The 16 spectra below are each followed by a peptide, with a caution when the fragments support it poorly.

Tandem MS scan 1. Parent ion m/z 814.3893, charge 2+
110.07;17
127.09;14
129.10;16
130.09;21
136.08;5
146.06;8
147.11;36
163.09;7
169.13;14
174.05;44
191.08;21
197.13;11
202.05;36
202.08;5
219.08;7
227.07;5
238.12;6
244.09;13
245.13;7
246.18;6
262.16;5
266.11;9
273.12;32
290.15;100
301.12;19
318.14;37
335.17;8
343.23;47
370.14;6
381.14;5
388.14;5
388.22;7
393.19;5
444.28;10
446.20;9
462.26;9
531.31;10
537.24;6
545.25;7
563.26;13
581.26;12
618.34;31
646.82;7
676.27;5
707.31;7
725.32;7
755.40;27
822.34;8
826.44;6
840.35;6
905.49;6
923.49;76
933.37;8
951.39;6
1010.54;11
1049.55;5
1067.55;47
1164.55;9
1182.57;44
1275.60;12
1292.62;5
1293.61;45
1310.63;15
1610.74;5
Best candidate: W[+31.9898]VQDGSPAHSSTPVK
Certainty: 0.90
Alternatives: none
Formula: C70H106N20O25
Observed mass: 1626.764 Da
Residues the ladder does not order: W1-V2, G5-S6
Ions assigned:
- 147.11: y1
- 246.18: y2
- 343.23: y3
- 444.28: y4
- 531.31: y5
- 618.34: y6
- 755.40: y7
- 826.44: y8
- 923.49: y9
- 1067.55: y11
- 1182.57: y12
- 1310.63: y13
- 318.14: b2
- 446.20: b3
- 129.10: y1-H2O
- 130.09: y1-NH3
- 905.49: y9-H2O
- 1292.62: y13-H2O
- 1293.61: y13-NH3
- 646.82: y13-H2O++
- 191.08: a1
- 290.15: a2
- 169.13: internal PV-CO
- 197.13: internal PV
- 244.09: internal QD
- 301.12: internal QDG
- 388.14: internal QDGS
- 393.19: internal SPAH
- 581.26: internal PAHSST
- 110.07: Imm-H

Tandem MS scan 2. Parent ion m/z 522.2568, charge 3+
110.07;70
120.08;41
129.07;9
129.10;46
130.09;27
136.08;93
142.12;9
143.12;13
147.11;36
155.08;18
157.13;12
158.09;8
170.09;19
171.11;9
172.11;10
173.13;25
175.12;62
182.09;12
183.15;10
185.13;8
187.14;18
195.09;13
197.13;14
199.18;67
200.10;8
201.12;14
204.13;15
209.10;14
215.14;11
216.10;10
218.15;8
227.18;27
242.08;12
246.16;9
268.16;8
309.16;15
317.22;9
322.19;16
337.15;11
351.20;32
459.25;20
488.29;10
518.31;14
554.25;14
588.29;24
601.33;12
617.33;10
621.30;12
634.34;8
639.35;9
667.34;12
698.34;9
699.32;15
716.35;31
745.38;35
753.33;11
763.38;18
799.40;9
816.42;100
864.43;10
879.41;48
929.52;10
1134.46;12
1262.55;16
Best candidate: QAIDSGLYQEHFR isolated at M+1
Certainty: 0.99
Alternatives: none
Formula: C69H102N20O22
Observed mass: 1563.749 Da (M+1 peak)
Residues the ladder does not order: Q1-A2, I3-L7
Ions assigned:
- 175.12: y1
- 322.19: y2
- 459.25: y3
- 588.29: y4
- 716.35: y5
- 879.41: y6
- 200.10: b2
- 158.09: y1-NH3
- 698.34: y5-H2O
- 699.32: y5-NH3
- 182.09: b2-H2O
- 554.25: b6-H2O
- 667.34: b7-H2O
- 172.11: a2
- 110.07: Imm-H
- 120.08: Imm-F
- 136.08: Imm-Y

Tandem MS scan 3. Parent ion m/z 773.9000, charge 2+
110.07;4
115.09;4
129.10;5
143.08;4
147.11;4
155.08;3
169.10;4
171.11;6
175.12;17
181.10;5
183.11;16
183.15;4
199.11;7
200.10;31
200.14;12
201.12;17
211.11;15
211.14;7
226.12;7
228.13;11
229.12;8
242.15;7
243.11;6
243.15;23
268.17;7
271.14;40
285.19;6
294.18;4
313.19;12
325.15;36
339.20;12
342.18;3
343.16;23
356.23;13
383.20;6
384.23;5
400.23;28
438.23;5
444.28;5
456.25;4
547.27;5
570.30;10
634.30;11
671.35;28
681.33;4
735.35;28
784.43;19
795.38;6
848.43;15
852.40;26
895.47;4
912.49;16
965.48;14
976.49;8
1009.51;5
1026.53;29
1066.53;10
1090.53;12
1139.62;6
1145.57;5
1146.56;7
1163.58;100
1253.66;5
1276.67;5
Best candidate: AAGALPTLGSNQQYR
Certainty: 0.99
Alternatives: none
Formula: C66H107N21O22
Observed mass: 1545.785 Da
Residues the ladder does not order: S10-Y14
Ions assigned:
- 175.12: y1
- 795.38: y6
- 852.40: y7
- 965.48: y8
- 1066.53: y9
- 1163.58: y10
- 1276.67: y11
- 143.08: b2
- 200.10: b3
- 271.14: b4
- 384.23: b5
- 1145.57: y10-H2O
- 1146.56: y10-NH3
- 115.09: a2
- 243.15: a4
- 356.23: a5
- 242.15: internal GAL
- 313.19: internal AGAL
- 339.20: internal GALP
- 456.25: internal PTLGS

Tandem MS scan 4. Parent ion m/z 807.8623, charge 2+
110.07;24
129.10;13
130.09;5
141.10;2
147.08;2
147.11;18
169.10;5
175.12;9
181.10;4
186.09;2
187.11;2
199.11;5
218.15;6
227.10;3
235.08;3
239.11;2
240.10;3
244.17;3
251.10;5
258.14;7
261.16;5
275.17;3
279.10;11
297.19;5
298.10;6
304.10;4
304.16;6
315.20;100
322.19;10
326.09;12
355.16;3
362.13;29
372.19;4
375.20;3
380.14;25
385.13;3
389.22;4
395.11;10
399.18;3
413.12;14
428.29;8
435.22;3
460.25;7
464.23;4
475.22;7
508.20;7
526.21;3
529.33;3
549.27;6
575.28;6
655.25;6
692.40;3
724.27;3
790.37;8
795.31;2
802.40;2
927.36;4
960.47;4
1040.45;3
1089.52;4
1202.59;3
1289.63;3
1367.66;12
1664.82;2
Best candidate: [+27.9949]-C[+57.0215]HSLESANIDANQK
Certainty: 0.90
Alternatives: none
Formula: C64H103N21O26S
Observed mass: 1613.710 Da
Residues the ladder does not order: C1-H2, S6-A7
Ions assigned:
- 147.11: y1
- 275.17: y2
- 389.22: y3
- 460.25: y4
- 575.28: y5
- 802.40: y7
- 960.47: y9
- 1089.52: y10
- 1202.59: y11
- 1289.63: y12
- 326.09: b2
- 413.12: b3
- 526.21: b4
- 655.25: b5
- 927.36: b8
- 1040.45: b9
- 129.10: y1-H2O
- 130.09: y1-NH3
- 258.14: y2-NH3
- 372.19: y3-NH3
- 395.11: b3-H2O
- 508.20: b4-H2O
- 724.27: b6-H2O
- 795.31: b7-H2O
- 298.10: a2
- 385.13: a3
- 110.07: Imm-H

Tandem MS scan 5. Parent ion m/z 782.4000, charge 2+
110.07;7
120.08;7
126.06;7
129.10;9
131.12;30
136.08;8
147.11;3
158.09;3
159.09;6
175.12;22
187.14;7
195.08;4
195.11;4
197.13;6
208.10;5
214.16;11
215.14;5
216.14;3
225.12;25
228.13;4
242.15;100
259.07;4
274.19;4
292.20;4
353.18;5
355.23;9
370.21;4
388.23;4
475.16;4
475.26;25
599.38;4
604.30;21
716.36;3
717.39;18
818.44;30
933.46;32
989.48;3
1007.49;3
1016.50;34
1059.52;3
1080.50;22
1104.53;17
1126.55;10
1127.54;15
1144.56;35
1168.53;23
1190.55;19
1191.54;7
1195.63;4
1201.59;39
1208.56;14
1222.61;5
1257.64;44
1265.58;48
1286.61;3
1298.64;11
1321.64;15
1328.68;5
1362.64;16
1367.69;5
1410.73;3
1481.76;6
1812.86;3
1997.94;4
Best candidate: IQIQM[+15.9949]DTLESNVR isolated at M+1
Certainty: 0.99
Alternatives: none
Formula: C64H111N19O24S
Observed mass: 1562.785 Da (M+1 peak)
Residues the ladder does not order: I1-Q2
Ions assigned:
- 175.12: y1
- 274.19: y2
- 388.23: y3
- 475.26: y4
- 604.30: y5
- 717.39: y6
- 818.44: y7
- 933.46: y8
- 1080.50: y9
- 1208.56: y10
- 1321.64: y11
- 242.15: b2
- 355.23: b3
- 158.09: y1-NH3
- 1016.50: y9-CH4SO
- 1144.56: y10-CH4SO
- 1190.55: y10-H2O
- 1191.54: y10-NH3
- 1257.64: y11-CH4SO
- 225.12: b2-NH3
- 214.16: a2
- 187.14: internal TL-CO
- 197.13: internal TL-H2O
- 215.14: internal TL
- 370.21: internal QIQ

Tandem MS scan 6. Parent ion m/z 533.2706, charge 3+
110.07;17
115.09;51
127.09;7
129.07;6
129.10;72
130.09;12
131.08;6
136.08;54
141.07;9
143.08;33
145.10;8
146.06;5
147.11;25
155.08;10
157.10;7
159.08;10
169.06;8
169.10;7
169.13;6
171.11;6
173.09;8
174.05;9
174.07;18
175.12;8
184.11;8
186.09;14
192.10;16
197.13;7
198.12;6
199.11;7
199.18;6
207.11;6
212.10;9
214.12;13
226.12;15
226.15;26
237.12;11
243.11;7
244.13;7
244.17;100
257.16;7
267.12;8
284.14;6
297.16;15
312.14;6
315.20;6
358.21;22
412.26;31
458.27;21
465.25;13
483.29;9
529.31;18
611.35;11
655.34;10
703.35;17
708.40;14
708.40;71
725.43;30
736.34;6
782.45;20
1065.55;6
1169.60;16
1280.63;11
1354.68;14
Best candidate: AATGQDW[+31.9898]KPGAAPAPK
Certainty: 0.85
Alternatives: something unlisted (0.15)
Formula: C70H108N20O23
Observed mass: 1596.790 Da
Residues the ladder does not order: G4-Q5, D6-K8, G10-A11
Ions assigned:
- 147.11: y1
- 244.17: y2
- 315.20: y3
- 412.26: y4
- 483.29: y5
- 611.35: y7
- 708.40: y8
- 1169.60: y11
- 1354.68: y13
- 143.08: b2
- 244.13: b3
- 129.10: y1-H2O
- 130.09: y1-NH3
- 226.15: y2-H2O
- 1280.63: y12-NH3
- 226.12: b3-H2O
- 115.09: a2
- 297.16: internal PGAA
- 465.25: internal PGAAPA

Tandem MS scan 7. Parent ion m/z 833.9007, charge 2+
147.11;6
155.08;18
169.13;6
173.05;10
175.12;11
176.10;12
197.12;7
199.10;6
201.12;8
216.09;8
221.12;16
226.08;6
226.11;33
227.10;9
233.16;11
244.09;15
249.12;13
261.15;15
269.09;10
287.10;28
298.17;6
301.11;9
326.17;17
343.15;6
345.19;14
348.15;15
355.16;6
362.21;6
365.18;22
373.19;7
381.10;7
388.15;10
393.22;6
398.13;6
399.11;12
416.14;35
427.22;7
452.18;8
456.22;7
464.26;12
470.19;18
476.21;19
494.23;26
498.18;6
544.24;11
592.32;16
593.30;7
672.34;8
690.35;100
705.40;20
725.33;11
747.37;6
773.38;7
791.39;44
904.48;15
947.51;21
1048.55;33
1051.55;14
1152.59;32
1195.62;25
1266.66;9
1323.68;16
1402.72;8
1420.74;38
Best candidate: DGNEVTFITPVEW[+31.9898]K
Certainty: 0.90
Alternatives: none
Formula: C75H111N17O26
Observed mass: 1665.787 Da
Residues the ladder does not order: D1-N3, W13-K14
Ions assigned:
- 365.18: y2
- 494.23: y3
- 593.30: y4
- 690.35: y5
- 791.39: y6
- 904.48: y7
- 1051.55: y8
- 1152.59: y9
- 287.10: b3
- 416.14: b4
- 348.15: y2-NH3
- 476.21: y3-H2O
- 672.34: y5-H2O
- 773.38: y6-H2O
- 269.09: b3-H2O
- 398.13: b4-H2O
- 399.11: b4-NH3
- 498.18: b5-NH3
- 388.15: a4
- 301.11: internal GNE
- 326.17: internal PVE
- 362.21: internal TFI
- 427.22: internal TPVE
- 544.24: internal PVEW[+31.9898]

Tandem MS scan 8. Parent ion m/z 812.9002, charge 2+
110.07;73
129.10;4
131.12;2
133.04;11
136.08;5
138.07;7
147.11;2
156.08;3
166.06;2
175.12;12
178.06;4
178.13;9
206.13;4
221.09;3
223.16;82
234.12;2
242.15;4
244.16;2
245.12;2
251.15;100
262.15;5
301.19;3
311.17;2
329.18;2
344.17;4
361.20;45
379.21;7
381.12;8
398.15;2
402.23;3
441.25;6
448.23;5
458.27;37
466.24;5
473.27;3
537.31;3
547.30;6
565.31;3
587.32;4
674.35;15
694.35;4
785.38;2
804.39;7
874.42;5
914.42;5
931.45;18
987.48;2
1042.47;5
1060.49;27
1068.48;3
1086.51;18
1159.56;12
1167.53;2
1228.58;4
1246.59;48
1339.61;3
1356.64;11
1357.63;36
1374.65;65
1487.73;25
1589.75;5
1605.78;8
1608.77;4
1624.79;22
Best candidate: HLQSVEQESEPVSR
Certainty: 0.99
Alternatives: none
Formula: C67H109N21O26
Observed mass: 1623.786 Da
Residues the ladder does not order: Q7-E8, P11-V12
Ions assigned:
- 175.12: y1
- 262.15: y2
- 458.27: y4
- 587.32: y5
- 674.35: y6
- 931.45: y8
- 1060.49: y9
- 1159.56: y10
- 1246.59: y11
- 1374.65: y12
- 1487.73: y13
- 251.15: b2
- 379.21: b3
- 466.24: b4
- 565.31: b5
- 694.35: b6
- 1167.53: b10
- 245.12: y2-NH3
- 441.25: y4-NH3
- 785.38: y7-H2O
- 914.42: y8-NH3
- 1042.47: y9-H2O
- 1228.58: y11-H2O
- 1356.64: y12-H2O
- 1357.63: y12-NH3
- 361.20: b3-H2O
- 448.23: b4-H2O
- 547.30: b5-H2O
- 223.16: a2
- 537.31: a5
- 804.39: prec-NH3++
- 1624.79: prec
- 242.15: internal LQ
- 311.17: internal LQS-H2O
- 329.18: internal LQS
- 110.07: Imm-H

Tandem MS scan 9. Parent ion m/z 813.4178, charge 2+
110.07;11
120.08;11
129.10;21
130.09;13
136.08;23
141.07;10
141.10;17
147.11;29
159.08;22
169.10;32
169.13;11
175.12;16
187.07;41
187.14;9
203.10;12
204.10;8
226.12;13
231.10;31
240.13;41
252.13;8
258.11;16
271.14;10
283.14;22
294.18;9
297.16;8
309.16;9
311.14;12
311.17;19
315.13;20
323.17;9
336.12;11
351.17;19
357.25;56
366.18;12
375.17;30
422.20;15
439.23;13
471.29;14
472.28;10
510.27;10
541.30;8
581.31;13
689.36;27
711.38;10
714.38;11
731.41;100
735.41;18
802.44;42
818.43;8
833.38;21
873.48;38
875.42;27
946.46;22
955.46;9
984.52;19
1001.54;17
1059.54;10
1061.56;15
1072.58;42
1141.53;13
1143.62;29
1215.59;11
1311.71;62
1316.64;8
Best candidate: GEQPAAAQAAPYNPLK
Certainty: 0.99
Alternatives: none
Formula: C72H112N20O23
Observed mass: 1624.821 Da
Residues the ladder does not order: G1-E2, P4-A5, P11-Y12, P14-L15
Ions assigned:
- 147.11: y1
- 357.25: y3
- 471.29: y4
- 731.41: y6
- 802.44: y7
- 873.48: y8
- 1001.54: y9
- 1072.58: y10
- 1143.62: y11
- 1311.71: y13
- 187.07: b2
- 315.13: b3
- 129.10: y1-H2O
- 130.09: y1-NH3
- 714.38: y6-NH3
- 984.52: y9-NH3
- 159.08: a2
- 141.10: internal PA-CO
- 169.10: internal PA
- 226.12: internal QP
- 240.13: internal PAA
- 258.11: internal EQ
- 271.14: internal AAQ
- 297.16: internal QPA
- 311.17: internal PAAA
- 375.17: internal PYN
- 439.23: internal PAAAQ
- 510.27: internal PAAAQA
- 136.08: Imm-Y

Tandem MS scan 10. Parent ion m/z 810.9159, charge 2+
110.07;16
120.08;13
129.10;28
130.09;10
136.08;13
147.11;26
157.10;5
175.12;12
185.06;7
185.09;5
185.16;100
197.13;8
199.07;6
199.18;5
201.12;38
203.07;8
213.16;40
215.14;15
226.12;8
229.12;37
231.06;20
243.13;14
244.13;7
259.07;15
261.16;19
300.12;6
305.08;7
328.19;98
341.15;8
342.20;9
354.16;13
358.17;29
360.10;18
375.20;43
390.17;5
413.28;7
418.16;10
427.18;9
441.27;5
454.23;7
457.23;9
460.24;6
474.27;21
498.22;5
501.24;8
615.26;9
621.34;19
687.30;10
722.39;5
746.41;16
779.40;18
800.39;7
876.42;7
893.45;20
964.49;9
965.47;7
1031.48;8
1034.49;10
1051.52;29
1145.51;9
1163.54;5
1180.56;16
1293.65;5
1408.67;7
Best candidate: VIDLESANGTFVNNK
Certainty: 0.99
Alternatives: none
Formula: C70H113N19O25
Observed mass: 1619.817 Da
Residues the ladder does not order: V1-I2
Ions assigned:
- 147.11: y1
- 261.16: y2
- 375.20: y3
- 474.27: y4
- 621.34: y5
- 722.39: y6
- 779.40: y7
- 893.45: y8
- 964.49: y9
- 1051.52: y10
- 1180.56: y11
- 1293.65: y12
- 1408.67: y13
- 213.16: b2
- 328.19: b3
- 441.27: b4
- 129.10: y1-H2O
- 130.09: y1-NH3
- 244.13: y2-NH3
- 876.42: y8-NH3
- 1034.49: y10-NH3
- 1163.54: y11-NH3
- 185.16: a2
- 413.28: a4
- 201.12: internal ID-CO
- 215.14: internal LE-CO
- 229.12: internal ID
- 243.13: internal LE
- 342.20: internal IDL
- 120.08: Imm-F

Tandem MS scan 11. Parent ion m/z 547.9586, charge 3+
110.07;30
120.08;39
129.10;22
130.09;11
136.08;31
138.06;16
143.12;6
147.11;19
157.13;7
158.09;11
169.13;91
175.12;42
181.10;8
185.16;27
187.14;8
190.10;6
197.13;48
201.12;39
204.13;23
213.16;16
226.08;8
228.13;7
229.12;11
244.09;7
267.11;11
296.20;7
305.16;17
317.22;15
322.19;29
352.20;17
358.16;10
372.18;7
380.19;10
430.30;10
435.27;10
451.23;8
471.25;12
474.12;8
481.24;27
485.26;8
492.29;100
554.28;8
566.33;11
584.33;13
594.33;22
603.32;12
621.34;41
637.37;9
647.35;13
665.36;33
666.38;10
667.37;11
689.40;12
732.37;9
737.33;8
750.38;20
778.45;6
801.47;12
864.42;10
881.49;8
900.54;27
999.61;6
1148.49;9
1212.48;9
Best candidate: TLHELALNEEGLFR
Certainty: 0.99
Alternatives: none
Formula: C73H116N20O23
Observed mass: 1640.854 Da
Residues the ladder does not order: T1-H3
Ions assigned:
- 175.12: y1
- 322.19: y2
- 435.27: y3
- 492.29: y4
- 621.34: y5
- 750.38: y6
- 864.42: y7
- 352.20: b3
- 481.24: b4
- 594.33: b5
- 665.36: b6
- 778.45: b7
- 158.09: y1-NH3
- 305.16: y2-NH3
- 603.32: y5-H2O
- 732.37: y6-H2O
- 197.13: b2-H2O
- 647.35: b6-H2O
- 187.14: a2
- 566.33: a5
- 637.37: a6
- 226.08: internal NE-H2O
- 228.13: internal LN
- 244.09: internal NE
- 267.11: internal HE
- 380.19: internal LHE
- 451.23: internal HELA
- 110.07: Imm-H
- 120.08: Imm-F

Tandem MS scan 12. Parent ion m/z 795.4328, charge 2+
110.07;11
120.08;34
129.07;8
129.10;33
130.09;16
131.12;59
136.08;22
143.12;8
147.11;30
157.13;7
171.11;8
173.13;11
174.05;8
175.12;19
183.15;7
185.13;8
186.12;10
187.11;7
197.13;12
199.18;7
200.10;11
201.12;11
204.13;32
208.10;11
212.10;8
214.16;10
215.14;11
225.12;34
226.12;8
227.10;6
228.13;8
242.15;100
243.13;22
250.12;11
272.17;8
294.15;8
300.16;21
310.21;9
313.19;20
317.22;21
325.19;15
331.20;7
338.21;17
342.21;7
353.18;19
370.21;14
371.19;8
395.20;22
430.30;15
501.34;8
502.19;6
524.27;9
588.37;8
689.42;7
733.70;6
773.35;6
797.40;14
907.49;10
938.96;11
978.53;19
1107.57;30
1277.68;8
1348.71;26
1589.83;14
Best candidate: LQAGIEAW[+31.9898]TSALLGK
Certainty: 0.90
Alternatives: none
Formula: C71H116N18O23
Observed mass: 1588.851 Da
Residues the ladder does not order: L1-Q2
Ions assigned:
- 147.11: y1
- 204.13: y2
- 317.22: y3
- 430.30: y4
- 501.34: y5
- 588.37: y6
- 689.42: y7
- 907.49: y8
- 978.53: y9
- 1107.57: y10
- 1277.68: y12
- 1348.71: y13
- 242.15: b2
- 313.19: b3
- 370.21: b4
- 129.10: y1-H2O
- 130.09: y1-NH3
- 186.12: y2-H2O
- 187.11: y2-NH3
- 225.12: b2-NH3
- 353.18: b4-NH3
- 214.16: a2
- 342.21: a4
- 129.07: internal AG
- 143.12: internal GI-CO
- 157.13: internal AL-CO
- 171.11: internal GI
- 185.13: internal AL
- 200.10: internal QA
- 215.14: internal IE-CO
- 243.13: internal IE
- 300.16: internal GIE
- 371.19: internal AGIE

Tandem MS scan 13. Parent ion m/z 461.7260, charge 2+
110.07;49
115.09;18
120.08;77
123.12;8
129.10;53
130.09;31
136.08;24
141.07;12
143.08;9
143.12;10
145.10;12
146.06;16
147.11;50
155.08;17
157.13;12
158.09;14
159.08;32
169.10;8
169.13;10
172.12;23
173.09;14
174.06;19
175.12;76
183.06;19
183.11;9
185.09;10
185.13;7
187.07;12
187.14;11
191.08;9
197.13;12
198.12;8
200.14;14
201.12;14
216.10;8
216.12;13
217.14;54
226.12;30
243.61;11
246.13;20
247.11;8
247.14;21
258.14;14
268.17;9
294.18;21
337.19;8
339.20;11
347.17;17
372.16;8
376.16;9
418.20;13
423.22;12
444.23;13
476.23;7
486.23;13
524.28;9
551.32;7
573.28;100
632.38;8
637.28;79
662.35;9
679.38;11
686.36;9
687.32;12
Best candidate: ATLPM[+15.9949]W[+31.9898]R
Certainty: 0.85
Alternatives: something unlisted (0.15)
Formula: C40H63N11O12S
Observed mass: 921.437 Da
Residues the ladder does not order: A1-T2, P4-W6
Ions assigned:
- 175.12: y1
- 637.28: y4
- 173.09: b2
- 158.09: y1-NH3
- 376.16: y2-NH3
- 476.23: y3-CH4SO
- 573.28: y4-CH4SO
- 686.36: y5-CH4SO
- 155.08: b2-H2O
- 268.17: b3-H2O
- 145.10: a2

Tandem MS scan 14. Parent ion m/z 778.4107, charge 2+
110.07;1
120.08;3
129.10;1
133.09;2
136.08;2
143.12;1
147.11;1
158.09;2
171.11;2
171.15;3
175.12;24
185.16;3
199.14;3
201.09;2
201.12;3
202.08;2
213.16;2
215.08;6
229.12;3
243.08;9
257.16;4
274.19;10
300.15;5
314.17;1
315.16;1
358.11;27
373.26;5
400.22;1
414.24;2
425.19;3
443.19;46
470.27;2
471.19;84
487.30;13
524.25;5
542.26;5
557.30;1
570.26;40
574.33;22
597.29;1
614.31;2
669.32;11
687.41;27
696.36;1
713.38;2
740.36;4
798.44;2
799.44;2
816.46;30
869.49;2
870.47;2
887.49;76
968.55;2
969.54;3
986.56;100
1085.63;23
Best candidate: C[+39.9949]VDLVVAELSNVVR
Certainty: 0.75
Alternatives: something unlisted (0.25)
Observed mass: 1554.807 Da
Ions assigned:
- 175.12: y1
- 274.19: y2
- 373.26: y3
- 487.30: y4
- 574.33: y5
- 687.41: y6
- 816.46: y7
- 887.49: y8
- 986.56: y9
- 1085.63: y10
- 243.08: b2
- 358.11: b3
- 471.19: b4
- 570.26: b5
- 669.32: b6
- 740.36: b7
- 158.09: y1-NH3
- 257.16: y2-NH3
- 470.27: y4-NH3
- 557.30: y5-NH3
- 798.44: y7-H2O
- 799.44: y7-NH3
- 400.22: y7-NH3++
- 869.49: y8-H2O
- 870.47: y8-NH3
- 968.55: y9-H2O
- 969.54: y9-NH3
- 215.08: a2
- 443.19: a4
- 542.26: a5
- 143.12: internal VA-CO
- 171.11: internal VA
- 171.15: internal VV-CO
- 185.16: internal LV-CO
- 199.14: internal VV
- 201.09: internal AE
- 201.12: internal LS
- 202.08: internal SN
- 213.16: internal LV
- 229.12: internal DL
- 314.17: internal AEL
- 315.16: internal LSN
- 414.24: internal LSNV

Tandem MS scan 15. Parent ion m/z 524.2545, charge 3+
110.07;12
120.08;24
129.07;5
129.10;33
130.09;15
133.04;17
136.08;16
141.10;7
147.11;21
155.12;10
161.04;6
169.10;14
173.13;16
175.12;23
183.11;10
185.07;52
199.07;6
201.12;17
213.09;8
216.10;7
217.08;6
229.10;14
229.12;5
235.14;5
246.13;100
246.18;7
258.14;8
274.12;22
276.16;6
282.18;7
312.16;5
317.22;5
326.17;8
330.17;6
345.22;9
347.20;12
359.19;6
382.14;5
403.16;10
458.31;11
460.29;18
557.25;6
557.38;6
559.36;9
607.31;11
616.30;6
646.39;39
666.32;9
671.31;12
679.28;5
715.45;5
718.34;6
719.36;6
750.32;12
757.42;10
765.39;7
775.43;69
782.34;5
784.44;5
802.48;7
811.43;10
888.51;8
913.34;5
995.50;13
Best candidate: TDKPDLTQFTM[+15.9949]EK isolated at M+1
Certainty: 0.85
Alternatives: something unlisted (0.15)
Formula: C67H108N16O25S
Observed mass: 1569.742 Da (M+1 peak)
Residues the ladder does not order: T1-D2, K3-D5, L6-Q8, F9-M11
Ions assigned:
- 147.11: y1
- 276.16: y2
- 671.31: y5
- 217.08: b2
- 557.25: b5
- 129.10: y1-H2O
- 130.09: y1-NH3
- 258.14: y2-H2O
- 359.19: y3-CH4SO
- 607.31: y5-CH4SO
- 782.34: y6-NH3
- 199.07: b2-H2O
- 120.08: Imm-F

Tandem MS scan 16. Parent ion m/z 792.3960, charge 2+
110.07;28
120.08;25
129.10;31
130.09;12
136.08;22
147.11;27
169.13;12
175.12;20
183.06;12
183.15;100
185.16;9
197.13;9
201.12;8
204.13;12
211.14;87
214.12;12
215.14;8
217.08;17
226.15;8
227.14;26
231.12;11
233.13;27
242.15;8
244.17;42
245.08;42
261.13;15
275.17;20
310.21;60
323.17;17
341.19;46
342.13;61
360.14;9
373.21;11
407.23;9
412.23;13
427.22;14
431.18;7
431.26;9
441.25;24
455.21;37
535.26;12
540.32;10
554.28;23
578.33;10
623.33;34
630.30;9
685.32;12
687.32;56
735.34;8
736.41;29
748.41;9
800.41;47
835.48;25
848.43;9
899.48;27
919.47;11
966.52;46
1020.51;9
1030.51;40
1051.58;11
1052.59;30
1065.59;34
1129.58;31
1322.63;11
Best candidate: DEPIVMVIGAM[+15.9949]AHGK
Certainty: 0.99
Alternatives: none
Formula: C68H114N18O21S2
Observed mass: 1582.777 Da
Residues the ladder does not order: D1-E2, A10-M11, A12-H13
Ions assigned:
- 147.11: y1
- 204.13: y2
- 412.23: y4
- 630.30: y6
- 687.32: y7
- 800.41: y8
- 899.48: y9
- 1030.51: y10
- 1129.58: y11
- 245.08: b2
- 342.13: b3
- 455.21: b4
- 554.28: b5
- 685.32: b6
- 129.10: y1-H2O
- 130.09: y1-NH3
- 623.33: y7-CH4SO
- 835.48: y9-CH4SO
- 966.52: y10-CH4SO
- 1065.59: y11-CH4SO
- 217.08: a2
- 427.22: a4
- 242.15: internal IGA
- 310.21: internal PIV
- 441.25: internal PIVM
- 540.32: internal PIVMV
- 110.07: Imm-H

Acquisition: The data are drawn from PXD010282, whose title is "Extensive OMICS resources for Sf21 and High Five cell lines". The study's record names Spodoptera frugiperda and Trichoplusia ni. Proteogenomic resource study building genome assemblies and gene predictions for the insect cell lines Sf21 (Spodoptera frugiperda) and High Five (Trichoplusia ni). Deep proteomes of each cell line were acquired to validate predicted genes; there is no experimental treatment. Digestion enzyme: trypsin. The software merged each recognised isotope cluster into one peak at charge 1.